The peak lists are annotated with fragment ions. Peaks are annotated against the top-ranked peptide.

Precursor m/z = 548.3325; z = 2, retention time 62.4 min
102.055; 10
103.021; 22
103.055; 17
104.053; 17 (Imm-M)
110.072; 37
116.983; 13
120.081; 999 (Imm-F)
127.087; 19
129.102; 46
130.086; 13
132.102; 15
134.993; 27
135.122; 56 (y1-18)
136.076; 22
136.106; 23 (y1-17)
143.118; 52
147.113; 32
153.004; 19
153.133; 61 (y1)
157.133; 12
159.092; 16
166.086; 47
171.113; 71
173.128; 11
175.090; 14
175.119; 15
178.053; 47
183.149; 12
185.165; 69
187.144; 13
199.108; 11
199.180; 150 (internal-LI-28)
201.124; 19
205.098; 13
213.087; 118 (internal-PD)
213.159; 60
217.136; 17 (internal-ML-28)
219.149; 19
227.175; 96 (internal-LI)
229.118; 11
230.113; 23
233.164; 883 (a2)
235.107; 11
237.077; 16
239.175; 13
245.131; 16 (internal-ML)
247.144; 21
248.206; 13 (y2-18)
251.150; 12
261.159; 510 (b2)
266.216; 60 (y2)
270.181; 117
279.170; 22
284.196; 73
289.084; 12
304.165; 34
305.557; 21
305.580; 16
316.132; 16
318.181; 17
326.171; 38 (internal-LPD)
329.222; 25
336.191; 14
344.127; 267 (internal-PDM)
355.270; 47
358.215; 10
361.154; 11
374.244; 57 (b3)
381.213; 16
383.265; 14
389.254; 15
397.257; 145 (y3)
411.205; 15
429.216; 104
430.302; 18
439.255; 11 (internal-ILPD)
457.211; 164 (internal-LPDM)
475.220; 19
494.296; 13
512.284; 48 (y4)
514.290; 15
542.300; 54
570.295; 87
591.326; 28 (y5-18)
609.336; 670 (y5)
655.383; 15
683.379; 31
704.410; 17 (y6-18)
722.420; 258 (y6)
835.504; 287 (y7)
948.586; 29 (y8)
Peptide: FLILPDMLK[+6.0201]
Confidence: 99%
Next best: none
Theoretical neutral mass: 1094.6505 Da
Precursor mass error: -0.1 ppm
Matched intensity: 74%
Cleavages seen: 8 of 8
Organism: Mus musculus
Residues the ladder does not order: none

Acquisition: The sample material stems from Mus musculus. Protease: trypsin. Fragmentation | HCD.